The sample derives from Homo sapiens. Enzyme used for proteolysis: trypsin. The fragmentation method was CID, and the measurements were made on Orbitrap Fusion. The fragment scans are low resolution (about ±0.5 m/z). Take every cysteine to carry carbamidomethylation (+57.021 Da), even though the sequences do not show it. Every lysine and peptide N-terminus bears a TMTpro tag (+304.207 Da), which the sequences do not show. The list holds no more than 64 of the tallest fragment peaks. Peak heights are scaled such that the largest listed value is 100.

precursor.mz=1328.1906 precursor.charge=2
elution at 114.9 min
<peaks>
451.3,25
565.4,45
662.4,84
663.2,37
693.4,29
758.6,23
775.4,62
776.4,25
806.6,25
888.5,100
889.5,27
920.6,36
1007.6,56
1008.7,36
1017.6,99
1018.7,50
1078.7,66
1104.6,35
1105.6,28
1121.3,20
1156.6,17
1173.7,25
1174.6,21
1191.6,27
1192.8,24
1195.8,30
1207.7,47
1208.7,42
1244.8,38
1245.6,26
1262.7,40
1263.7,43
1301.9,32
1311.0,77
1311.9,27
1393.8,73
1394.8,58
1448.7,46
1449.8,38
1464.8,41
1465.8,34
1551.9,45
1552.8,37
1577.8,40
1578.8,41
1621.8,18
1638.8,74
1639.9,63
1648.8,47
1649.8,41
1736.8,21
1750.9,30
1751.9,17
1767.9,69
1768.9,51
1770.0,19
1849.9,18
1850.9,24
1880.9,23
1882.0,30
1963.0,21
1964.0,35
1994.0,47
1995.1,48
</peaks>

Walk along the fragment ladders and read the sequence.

The precursor has m/z 1328.1906 and charge 2+, which gives a neutral mass of 2654.367 Da.

Start at 19.018 (water plus a proton) and follow the y series from the C-terminus:
y1 451.3: +432.3 = K(+304.21)
y2 565.4: +114.1 = N
y3 693.4: +128.0 = Q
y4 806.6: +113.2 = L/I
y5 920.6: +114.0 = N
y6 1007.6: +87.0 = S
y7 1078.7: +71.1 = A
y8 1207.7: +129.0 = E
y 1393.8: +186.1 = a gap that may be W, or A + D, or E + G, or S + V (this step gives no order)
y 1464.8: +71.0 = A
y 1551.9: +87.1 = S
y 1638.8: +86.9 = S
y 1767.9: +129.1 = E
y 1880.9: +113.0 = L/I
y 1994.0: +113.1 = L/I
Beyond the last y ion, up to the whole peptide (MH+): 661.4 = a stretch that the mass alone does not identify

b-ion series, N-terminus onward, starting at 1.007 (a proton):
b 662.4: +661.4 = a stretch that the mass alone does not identify
b 775.4: +113.0 = L/I
b 888.5: +113.1 = L/I
b 1017.6: +129.1 = E
b 1104.6: +87.0 = S
b 1191.6: +87.0 = S
b 1262.7: +71.1 = A
b 1448.7: +186.0 = a gap that may be W, or A + D, or E + G, or S + V (this step gives no order)
b 1577.8: +129.1 = E
b 1648.8: +71.0 = A
b 1849.9: +201.1 = a gap that may be N + S (this step gives no order)
b 1963.0: +113.1 = L/I
Last b -> MH+ - H2O (whole peptide): 674.4 = a stretch that the mass alone does not identify

These singly charged ions give only part of the sequence: [661.4 Da]LLESSA[186.0 Da]EASNLQNK. Any L could be I.

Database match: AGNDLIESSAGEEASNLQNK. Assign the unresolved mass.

661.4 = (tmtpro)-AGND (calculated 661.336)
186.0 = GE (calculated 186.064)
Whole peptide: calculated 2654.364 Da, measured 2654.367.

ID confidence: 99%
Ion assignments: b6 888.5; b7 1017.6; b4 662.4; y13 1638.8; y10 1393.8; y14 1767.9; y7 1078.7; y13 isotope 1639.9; b5 775.4; y10 isotope 1394.8; y6 1007.6; y14 isotope 1768.9; b7 isotope 1018.7; y16 isotope 1995.1; y8 1207.7; b14 1648.8; y16 1994.0; b12 1448.7; y12 1551.9; y2 565.4; y8 isotope 1208.7; b14 isotope 1649.8; y11 1464.8; b13 isotope 1578.8; b13 1577.8; b10 1262.7; b12 isotope 1449.8; b4 isotope 663.2; y12 isotope 1552.8; y6 isotope 1008.7; y5 920.6; b8 1104.6; y11 isotope 1465.8; y15 isotope 1882.0; y3 693.4; b8 isotope 1105.6; b6 isotope 889.5; b9 1191.6; b9-H2O 1173.7; b5 isotope 776.4; y4 806.6; y1 451.3; b16 isotope 1850.9; b9 isotope 1192.8; y15 1880.9; b17 1963.0; b16 1849.9; y13-NH3 1621.8